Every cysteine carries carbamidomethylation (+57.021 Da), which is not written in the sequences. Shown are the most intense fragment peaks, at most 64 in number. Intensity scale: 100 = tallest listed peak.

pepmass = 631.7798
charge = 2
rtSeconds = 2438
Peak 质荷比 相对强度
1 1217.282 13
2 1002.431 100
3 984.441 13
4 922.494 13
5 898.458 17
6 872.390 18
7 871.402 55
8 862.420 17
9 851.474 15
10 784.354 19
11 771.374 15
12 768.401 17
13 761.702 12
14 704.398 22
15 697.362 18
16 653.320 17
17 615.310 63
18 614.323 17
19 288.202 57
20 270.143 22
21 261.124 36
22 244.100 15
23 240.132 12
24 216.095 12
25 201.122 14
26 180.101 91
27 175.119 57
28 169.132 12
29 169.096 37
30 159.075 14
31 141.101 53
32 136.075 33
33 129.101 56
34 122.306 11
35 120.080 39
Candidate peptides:
- IM(ox)MSMTEFTR	confident, 99%
Modifications: oxidation on M2; Mass error: -4.3 ppm; Share of listed intensity explained: 33%; Cleavages seen: 5 of 9; From protein: Alpha-catenin-like protein hmp-1 (hmp-1, P90947); Protein positions: 728-737; Order taken from the database: I1-M2, T6-T9
Peak annotations: 1002.43 [y8], 175.12 [y1], 871.40 [y7], 120.08 [F immonium], 261.12 [b2], 784.35 [y6], 653.32 [y5], 984.44 [y8-H2O]

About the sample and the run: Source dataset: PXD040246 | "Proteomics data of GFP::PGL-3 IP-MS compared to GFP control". The sample was sourced from Caenorhabditis elegans. Sample conditions: material: embryos; treatment: heat stress (26 °C); extract: GFP-Trap immunoprecipitation. For digestion, trypsin was used. Instrument: Orbitrap Exploris 480, HCD.